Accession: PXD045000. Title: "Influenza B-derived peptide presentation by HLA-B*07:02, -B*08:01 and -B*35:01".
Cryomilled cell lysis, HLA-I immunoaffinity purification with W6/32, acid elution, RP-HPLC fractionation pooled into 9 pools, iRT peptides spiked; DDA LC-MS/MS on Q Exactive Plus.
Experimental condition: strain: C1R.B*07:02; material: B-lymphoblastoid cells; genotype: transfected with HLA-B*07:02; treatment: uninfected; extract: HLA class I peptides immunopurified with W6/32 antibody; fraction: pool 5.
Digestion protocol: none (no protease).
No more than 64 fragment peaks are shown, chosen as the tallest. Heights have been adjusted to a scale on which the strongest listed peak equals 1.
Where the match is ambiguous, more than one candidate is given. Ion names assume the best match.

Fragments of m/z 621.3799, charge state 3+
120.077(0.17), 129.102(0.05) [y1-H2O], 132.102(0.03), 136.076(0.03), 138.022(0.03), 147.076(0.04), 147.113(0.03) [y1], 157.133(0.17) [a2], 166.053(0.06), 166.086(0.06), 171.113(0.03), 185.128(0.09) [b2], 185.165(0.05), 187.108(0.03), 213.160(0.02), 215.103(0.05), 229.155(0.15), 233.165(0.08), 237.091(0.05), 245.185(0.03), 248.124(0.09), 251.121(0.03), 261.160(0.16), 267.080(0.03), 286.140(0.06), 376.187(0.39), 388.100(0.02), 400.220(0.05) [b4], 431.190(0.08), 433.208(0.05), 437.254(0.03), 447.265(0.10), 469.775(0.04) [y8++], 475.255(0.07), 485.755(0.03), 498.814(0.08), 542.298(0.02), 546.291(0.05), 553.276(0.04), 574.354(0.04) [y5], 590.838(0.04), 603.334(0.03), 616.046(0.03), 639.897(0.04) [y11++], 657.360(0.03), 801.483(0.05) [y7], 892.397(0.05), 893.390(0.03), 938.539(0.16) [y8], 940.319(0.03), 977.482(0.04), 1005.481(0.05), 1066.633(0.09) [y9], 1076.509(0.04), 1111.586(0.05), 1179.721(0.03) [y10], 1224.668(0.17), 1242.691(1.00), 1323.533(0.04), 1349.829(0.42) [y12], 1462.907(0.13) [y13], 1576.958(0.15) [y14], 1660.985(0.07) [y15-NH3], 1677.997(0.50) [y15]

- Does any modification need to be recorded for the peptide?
  No, nothing to report.

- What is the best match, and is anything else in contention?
  ALTNIAVLKHNLNSLIK - 99%

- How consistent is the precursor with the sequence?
  Computed m/z 621.3789, giving +1.6 ppm error.

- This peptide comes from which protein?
  HLA class II histocompatibility antigen, DQ alpha 1 chain (HLA-DQA1, P01909), residues 84 to 100.

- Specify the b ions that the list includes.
  b2 and b4.